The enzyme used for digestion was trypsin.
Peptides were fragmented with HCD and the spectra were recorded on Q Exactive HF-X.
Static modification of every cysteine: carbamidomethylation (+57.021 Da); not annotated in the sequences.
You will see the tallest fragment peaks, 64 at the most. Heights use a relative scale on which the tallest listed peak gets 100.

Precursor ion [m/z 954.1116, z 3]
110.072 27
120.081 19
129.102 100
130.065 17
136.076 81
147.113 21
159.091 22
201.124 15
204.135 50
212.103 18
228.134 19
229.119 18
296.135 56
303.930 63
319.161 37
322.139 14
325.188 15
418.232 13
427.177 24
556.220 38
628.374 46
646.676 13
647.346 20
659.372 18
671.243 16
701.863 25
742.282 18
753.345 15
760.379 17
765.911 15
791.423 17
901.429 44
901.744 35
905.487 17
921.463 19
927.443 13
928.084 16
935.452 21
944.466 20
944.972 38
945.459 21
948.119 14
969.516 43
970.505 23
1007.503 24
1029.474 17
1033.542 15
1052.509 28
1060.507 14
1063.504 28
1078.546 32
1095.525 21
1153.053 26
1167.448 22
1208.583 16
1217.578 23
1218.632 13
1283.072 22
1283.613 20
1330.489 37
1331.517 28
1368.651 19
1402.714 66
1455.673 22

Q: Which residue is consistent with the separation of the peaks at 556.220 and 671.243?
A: Observed 115.023, residue mass 115.027, matched to asparagine (N) with deamidation.

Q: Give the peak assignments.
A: y1 at 147.113; y2 at 204.135; y3 at 319.161; y4 at 418.232; y6 at 628.374; y7 at 791.423; y9 at 1007.503; y10 at 1078.546; y13 at 1402.714; y13++ at 701.863; y14++ at 765.911; y19++ at 1095.525; y20++ at 1153.053; y21++ at 1217.578; b3 at 296.135; b4 at 427.177; b5 at 556.220; b6 at 671.243; b7 at 742.282; b10 at 1167.448; b11 at 1330.489; y1-H2O at 129.102; y21-H2O++ at 1208.583; prec-H2O+++ at 948.119; int PN at 212.103; int NL at 228.134; int PNL at 325.188; immonium H at 110.072; immonium F at 120.081; immonium Y at 136.076

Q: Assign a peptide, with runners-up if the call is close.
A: GTHMEN[Deamidated]AYDFYKPNLASEYPLVDGK
Posterior probability: 0.99
Alternative assignments: n/a

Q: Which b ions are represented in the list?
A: b3, b4, b5, b6, b7, b10 and b11.

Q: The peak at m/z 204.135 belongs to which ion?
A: The ion observed at m/z 204.135 is y2. It represents the last 2 residues (GK), charge 1+.